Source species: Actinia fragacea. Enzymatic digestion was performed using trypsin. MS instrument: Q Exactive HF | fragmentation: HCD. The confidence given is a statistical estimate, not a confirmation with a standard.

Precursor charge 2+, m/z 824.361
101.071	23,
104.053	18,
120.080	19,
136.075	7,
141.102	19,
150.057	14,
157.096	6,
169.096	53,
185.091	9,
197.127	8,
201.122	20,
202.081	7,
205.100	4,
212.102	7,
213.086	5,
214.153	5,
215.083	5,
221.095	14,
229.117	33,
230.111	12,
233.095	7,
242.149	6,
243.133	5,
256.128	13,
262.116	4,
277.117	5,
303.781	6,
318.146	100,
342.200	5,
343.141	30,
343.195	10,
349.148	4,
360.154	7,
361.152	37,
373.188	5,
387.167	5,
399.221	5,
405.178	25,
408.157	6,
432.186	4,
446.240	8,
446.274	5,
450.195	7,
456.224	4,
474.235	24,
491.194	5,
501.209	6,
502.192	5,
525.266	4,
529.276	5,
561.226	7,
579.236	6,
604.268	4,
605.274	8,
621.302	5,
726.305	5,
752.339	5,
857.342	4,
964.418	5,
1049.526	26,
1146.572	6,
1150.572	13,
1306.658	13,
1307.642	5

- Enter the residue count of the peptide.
  It has 14 residues.

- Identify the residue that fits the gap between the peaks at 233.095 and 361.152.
  The gap equals 128.057 and corresponds to glutamine (Q), which has a residue mass of 128.059.

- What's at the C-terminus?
  M (methionine).

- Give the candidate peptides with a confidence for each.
  MTQIMFETFNSPAM, probability 99%

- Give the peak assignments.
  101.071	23 Q immonium,
104.053	18 M immonium,
120.080	19 F immonium,
136.075	7 none,
141.102	19 PA-CO internal,
150.057	14 y1,
157.096	6 SP-CO internal,
169.096	53 PA internal,
185.091	9 SP internal,
197.127	8 none,
201.122	20 none,
202.081	7 NS internal,
205.100	4 a2,
212.102	7 TQ-H2O internal,
213.086	5 none,
214.153	5 QI-CO internal,
215.083	5 b2-H2O,
221.095	14 y2,
229.117	33 none,
230.111	12 TQ internal,
233.095	7 b2,
242.149	6 QI internal,
243.133	5 none,
256.128	13 SPA internal,
262.116	4 FN internal,
277.117	5 FE internal,
303.781	6 none,
318.146	100 y3,
342.200	5 none,
343.141	30 b3-H2O,
343.195	10 TQI internal,
349.148	4 FNS internal,
360.154	7 none,
361.152	37 b3,
373.188	5 QIM internal,
387.167	5 y4-H2O,
399.221	5 none,
405.178	25 y4,
408.157	6 MFE internal,
432.186	4 none,
446.240	8 a4,
446.274	5 none,
450.195	7 TFNS internal,
456.224	4 b4-H2O,
474.235	24 b4,
491.194	5 none,
501.209	6 y5-H2O,
502.192	5 y5-NH3,
525.266	4 none,
529.276	5 none,
561.226	7 none,
579.236	6 none,
604.268	4 none,
605.274	8 b5,
621.302	5 none,
726.305	5 none,
752.339	5 b6,
857.342	4 none,
964.418	5 b8-H2O,
1049.526	26 none,
1146.572	6 none,
1150.572	13 none,
1306.658	13 none,
1307.642	5 none

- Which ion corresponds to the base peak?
  The peak at m/z 318.146 is assigned to y3, which represents the last 3 residues (PAM), charge 1+.

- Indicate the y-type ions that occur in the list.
  y1, y2, y3 and y4.

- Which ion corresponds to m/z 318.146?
  The m/z 318.146 peak is y3, meaning the last 3 residues (PAM), charge 1+.

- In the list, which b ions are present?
  b2, b3, b4, b5 and b6.